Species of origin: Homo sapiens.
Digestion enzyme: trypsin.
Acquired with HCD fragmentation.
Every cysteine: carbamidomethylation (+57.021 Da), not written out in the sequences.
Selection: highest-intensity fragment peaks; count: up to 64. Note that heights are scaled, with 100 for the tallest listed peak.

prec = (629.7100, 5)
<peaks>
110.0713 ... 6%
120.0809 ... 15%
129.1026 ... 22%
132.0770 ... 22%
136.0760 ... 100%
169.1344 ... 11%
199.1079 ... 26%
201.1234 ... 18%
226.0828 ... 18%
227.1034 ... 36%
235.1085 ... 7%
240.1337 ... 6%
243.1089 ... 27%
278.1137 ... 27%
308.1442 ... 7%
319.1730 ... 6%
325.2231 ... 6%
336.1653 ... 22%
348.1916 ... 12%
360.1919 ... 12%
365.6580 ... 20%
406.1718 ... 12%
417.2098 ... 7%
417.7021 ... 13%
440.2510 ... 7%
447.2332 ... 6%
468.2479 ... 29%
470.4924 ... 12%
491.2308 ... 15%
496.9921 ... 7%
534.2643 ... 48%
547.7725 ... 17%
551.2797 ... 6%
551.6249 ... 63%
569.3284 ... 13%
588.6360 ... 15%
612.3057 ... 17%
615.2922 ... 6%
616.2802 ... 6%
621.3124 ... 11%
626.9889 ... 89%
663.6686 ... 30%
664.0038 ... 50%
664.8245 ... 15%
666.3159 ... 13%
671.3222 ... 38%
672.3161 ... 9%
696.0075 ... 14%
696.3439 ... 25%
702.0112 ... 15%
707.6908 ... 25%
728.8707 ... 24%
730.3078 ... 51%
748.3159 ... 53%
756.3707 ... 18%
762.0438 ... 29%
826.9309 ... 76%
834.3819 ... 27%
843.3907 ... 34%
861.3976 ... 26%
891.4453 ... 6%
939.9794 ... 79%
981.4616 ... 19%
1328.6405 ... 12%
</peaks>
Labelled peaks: 319.17 is y3 | 447.23 is y4 | 534.26 is y5 | 671.32 is y6 | 336.17 is y6^2 | 834.38 is y7 | 981.46 is y8 | 491.23 is y8^2 | 547.77 is y9^2 | 621.31 is y10^2 | 1328.64 is y11 | 664.82 is y11^2 | 728.87 is y12^2 | 826.93 is y14^2 | 551.62 is y14^3 | 891.45 is y15^2 | 939.98 is y16^2 | 626.99 is y16^3 | 707.69 is y18^3 | 762.04 is y19^3 | 748.32 is b6 | 861.40 is b7 | 612.31 is y10-H2O^2 | 240.13 is b2-H2O | 468.25 is b4-H2O | 308.14 is b5-H2O^2 | 730.31 is b6-H2O | 365.66 is b6-H2O^2 | 843.39 is b7-H2O | 199.11 is int. PE-CO | 227.10 is int. PE | 235.11 is int. SF | 243.11 is int. NQ | 278.11 is int. YN | 325.22 is int. PVK | 348.19 is int. SFL | 406.17 is int. YNQ | 110.07 is imm. H | 120.08 is imm. F | 136.08 is imm. Y
Candidates:
1. EKDIM(ox)DLYNQPEPVKSFLFYHSQSGR [very strong, 99%]
Mods: oxidation on M5
Chemical formula: C141H210N36O44S
Error: +3.6 ppm
Bond coverage: 16 of 25
Protein: Interleukin-36 alpha (IL36A, Q9UHA7)
Position in protein: 89-114
Precursor neutral mass: 3143.514 Da
Order taken from the database: E1-D6, N9-Q10, P13-V14, S24-R26